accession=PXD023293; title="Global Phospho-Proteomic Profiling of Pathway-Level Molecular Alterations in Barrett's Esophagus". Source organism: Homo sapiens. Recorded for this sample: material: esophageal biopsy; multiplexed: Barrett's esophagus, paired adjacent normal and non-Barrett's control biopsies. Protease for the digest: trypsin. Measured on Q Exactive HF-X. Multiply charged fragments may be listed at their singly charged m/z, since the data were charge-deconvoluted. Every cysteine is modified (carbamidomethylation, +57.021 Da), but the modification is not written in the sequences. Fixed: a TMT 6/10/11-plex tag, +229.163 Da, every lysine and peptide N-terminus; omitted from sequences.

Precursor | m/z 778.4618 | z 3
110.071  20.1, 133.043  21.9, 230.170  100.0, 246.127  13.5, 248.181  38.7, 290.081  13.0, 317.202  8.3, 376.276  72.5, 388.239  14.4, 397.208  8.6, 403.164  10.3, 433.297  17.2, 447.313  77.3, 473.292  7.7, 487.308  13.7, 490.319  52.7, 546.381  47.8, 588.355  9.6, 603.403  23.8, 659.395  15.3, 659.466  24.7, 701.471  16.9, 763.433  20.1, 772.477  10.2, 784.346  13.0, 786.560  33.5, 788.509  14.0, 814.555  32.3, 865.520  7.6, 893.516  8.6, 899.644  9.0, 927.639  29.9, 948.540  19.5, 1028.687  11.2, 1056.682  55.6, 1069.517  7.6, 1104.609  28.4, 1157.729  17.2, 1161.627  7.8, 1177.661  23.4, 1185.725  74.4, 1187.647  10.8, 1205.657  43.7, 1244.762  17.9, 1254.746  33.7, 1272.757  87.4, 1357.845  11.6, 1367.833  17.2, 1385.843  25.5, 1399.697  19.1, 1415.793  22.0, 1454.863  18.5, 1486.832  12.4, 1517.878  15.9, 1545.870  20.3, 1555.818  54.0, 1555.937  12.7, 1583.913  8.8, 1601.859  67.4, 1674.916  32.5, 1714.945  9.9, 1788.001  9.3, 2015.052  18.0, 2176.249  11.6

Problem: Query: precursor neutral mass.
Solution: The expression (m/z − 1.00728) × 3 evaluates to 2332.364 Da.

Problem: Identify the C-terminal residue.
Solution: Lysine [K].

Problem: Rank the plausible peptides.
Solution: KNILEESLCELVAK
Conf.: near certain
Next best: -

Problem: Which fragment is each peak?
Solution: 230.17 whole tag; 1272.76 b7; 447.31 y2; 1185.73 b6; 376.28 y1; 1056.68 b5; 546.38 y3; 1254.75 b7-H2O; 786.56 a3; 1674.92 b10; 814.56 b3; 927.64 b4; 1385.84 b8; 659.47 y4; 133.04 Imm-C(cam); 1545.87 b9; 948.54 y6; 1244.76 a7; 1367.83 b8-H2O; 1157.73 a6; 701.47 b2; 1517.88 a9; 788.51 y5; 290.08 int CE; 1357.85 a8; 1028.69 a5; 403.16 int LCE; 1788.00 b11; 899.64 a4

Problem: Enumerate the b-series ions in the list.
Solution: b2, b3, b4, b5, b6, b7, b8, b9, b10 and b11.

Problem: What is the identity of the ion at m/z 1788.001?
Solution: mz=1788.001; ion=b11; description=the first 11 residues (KNILEESLCEL), charge 1+